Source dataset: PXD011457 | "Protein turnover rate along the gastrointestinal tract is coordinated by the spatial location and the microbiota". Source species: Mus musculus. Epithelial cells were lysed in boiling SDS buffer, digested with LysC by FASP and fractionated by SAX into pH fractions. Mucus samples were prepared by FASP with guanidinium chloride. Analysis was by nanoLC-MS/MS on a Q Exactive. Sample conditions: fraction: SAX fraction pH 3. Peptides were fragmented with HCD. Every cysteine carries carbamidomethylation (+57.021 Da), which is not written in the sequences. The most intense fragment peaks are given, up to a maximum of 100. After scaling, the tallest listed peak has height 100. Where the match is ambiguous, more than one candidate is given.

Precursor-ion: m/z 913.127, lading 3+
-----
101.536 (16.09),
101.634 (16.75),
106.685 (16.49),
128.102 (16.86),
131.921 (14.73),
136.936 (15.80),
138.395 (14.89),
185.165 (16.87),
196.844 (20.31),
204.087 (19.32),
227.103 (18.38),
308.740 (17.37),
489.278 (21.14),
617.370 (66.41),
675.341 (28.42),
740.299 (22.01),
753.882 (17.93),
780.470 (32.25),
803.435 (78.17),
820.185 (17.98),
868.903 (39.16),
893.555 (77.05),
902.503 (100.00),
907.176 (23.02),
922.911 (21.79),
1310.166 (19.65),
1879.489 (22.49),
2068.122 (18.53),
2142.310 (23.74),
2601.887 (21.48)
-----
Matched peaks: 617.370 = y(5); 803.435 = y(7) +AD; 902.503 = y(8) +V; 922.911 = y(17) 2+; 780.470 = b(7); 893.555 = b(8) +L; 753.882 = b(14) 2+; 868.903 = b(16) 2+ +DD; 185.165 = a(2); 227.103 = internal-PE
Candidate peptides:
1) VLGRKPELPDGDNDDDVVADISNRK 0.90
Modifications: none; Calculated monoisotopic mass: 2736.3678 Da; Intensity explained: 55%; Precursor neutral mass: 2736.359 Da; Stretches of unproven order: V1-E7, P9-D14, A19-D20, I21-K25